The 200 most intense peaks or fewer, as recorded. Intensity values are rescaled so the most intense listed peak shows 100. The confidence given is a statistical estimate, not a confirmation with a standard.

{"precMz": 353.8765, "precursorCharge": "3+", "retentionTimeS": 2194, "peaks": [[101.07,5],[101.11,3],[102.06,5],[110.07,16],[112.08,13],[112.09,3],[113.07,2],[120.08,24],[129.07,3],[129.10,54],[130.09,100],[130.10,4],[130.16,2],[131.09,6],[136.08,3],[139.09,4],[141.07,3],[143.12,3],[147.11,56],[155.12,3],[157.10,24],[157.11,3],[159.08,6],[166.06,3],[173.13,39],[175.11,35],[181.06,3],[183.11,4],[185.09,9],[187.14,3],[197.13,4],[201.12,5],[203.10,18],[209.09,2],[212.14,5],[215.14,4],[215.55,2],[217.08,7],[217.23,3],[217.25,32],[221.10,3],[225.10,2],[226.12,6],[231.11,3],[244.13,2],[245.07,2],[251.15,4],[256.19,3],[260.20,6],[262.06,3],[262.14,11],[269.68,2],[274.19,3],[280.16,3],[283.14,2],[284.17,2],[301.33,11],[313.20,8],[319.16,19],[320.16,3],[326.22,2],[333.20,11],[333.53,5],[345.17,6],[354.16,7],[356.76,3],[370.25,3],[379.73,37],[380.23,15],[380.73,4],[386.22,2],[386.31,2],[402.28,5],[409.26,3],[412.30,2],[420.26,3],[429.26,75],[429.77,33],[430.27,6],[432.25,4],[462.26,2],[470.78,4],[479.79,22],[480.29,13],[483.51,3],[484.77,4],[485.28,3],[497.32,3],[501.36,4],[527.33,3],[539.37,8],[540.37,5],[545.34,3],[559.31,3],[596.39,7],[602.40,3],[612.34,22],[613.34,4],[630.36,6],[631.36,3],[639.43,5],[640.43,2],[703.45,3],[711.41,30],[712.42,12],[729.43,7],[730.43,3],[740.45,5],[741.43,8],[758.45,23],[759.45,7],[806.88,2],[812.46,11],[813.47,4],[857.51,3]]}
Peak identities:
imm K 101.11
imm R-17 112.09
y1-18 129.10
y1-17 130.09
y1-18+i 130.10
y1-17+i 131.09
y1 147.11
int. VG 157.10
int. TV-28 173.13
a2 175.11
int. TV-18 183.11
b2-18 185.09
int. TV 201.12
b2 203.10
y2-18 244.13
y2 262.14
int. VGR 313.20
y3 319.16
y3+i 320.16
y7^2 379.73
y7^2+i 380.23
y7^2+2i 380.73
y8-18^2 420.26
y8^2 429.26
y8^2+i 429.77
y8^2+2i 430.27
y4 432.25
y9-18^2 470.78
y9^2 479.79
y9^2+i 480.29
y7-18 740.45
y7-17 741.43
y7 758.45
y7+i 759.45
y8 857.51
Likeliest peptide: TTVGRILGDK (0.99)
Share of listed intensity explained: 60% | From protein: Threonine synthase-like 1 (Thnsl1, Q8BH55) | Location: 69-78 | Species: Mus musculus | Observed mass: 1058.608 Da

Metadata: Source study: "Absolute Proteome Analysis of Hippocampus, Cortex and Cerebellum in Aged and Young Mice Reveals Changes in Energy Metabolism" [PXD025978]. Sample species: Mus musculus. Recorded for this sample: strain: C57BL/10J; extract: SDS lysate, MED FASP LysC and trypsin digest. Protease: trypsin. Instrument: Q Exactive HF, HCD.